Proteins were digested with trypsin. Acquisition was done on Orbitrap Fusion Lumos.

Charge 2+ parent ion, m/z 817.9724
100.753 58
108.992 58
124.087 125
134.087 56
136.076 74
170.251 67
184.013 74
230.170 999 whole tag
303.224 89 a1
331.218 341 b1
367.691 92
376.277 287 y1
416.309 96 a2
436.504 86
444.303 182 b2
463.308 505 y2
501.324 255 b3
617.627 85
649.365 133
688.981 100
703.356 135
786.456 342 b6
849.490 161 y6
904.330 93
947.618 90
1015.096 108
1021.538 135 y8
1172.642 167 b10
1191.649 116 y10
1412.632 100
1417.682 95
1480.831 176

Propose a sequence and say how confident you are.
[+229.1629]-TIGIGDSIADSK[+229.1629], 99%

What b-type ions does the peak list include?
b1, b2, b3, b6 and b10.

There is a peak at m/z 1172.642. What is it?
The ion at m/z 1172.642 is b10, corresponding to the first 10 residues (TIGIGDSIAD), charge 1+.